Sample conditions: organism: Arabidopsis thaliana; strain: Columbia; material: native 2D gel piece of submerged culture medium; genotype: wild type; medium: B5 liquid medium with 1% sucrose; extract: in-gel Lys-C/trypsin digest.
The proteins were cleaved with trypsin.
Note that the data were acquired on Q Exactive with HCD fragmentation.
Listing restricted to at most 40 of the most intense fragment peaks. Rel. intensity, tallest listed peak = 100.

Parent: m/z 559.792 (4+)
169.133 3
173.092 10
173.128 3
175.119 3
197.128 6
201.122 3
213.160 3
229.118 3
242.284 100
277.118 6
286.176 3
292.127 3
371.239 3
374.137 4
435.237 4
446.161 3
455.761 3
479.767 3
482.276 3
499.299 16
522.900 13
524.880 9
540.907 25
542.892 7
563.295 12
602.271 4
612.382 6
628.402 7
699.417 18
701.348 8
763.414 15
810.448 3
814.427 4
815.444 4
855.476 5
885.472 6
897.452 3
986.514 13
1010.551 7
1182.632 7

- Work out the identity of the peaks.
  y6-CH4SO 699.417, y4-CH4SO 499.299, y6 763.414, b9 986.514, y4 563.295, b2 173.092, b11 1182.632, y5-CH4SO 612.382, b8 855.476, y3 435.237, y3-CH4SO 371.239, y1 175.119, b3 286.176

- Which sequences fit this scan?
  TALVLYHGMPVYQSLQM[+15.9949]LR [highly likely, 90%]